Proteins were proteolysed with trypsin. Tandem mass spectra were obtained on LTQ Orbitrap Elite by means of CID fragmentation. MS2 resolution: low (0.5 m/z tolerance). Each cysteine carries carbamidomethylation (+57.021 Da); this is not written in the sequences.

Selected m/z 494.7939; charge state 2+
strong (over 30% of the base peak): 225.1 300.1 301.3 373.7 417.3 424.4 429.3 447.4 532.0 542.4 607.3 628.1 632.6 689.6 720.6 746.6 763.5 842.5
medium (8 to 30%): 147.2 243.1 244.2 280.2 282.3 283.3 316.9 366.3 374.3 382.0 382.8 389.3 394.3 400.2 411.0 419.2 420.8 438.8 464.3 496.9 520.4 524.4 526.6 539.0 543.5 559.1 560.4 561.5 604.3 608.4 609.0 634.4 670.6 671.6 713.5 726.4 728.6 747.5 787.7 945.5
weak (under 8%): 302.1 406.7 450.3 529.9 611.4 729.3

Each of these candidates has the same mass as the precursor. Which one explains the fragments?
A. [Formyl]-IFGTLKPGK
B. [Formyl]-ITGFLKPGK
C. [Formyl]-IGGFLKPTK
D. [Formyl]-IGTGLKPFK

Option B.

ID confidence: probable, 90%
Ions assigned: 147.2 -> y1+, 225.1 -> b2-H2O+, 243.1 -> b2+, 282.3 -> b3-H2O+, 300.1 -> b3+, 301.3 -> y3+, 424.4 -> y8++, 429.3 -> y4+, 447.4 -> b4+, 542.4 -> y5+, 543.5 -> y5+ isotope, 560.4 -> b5+, 670.6 -> b6-H2O+, 689.6 -> y6+, 729.3 -> y7-NH3+, 746.6 -> y7+, 747.5 -> y7+ isotope, 842.5 -> b8+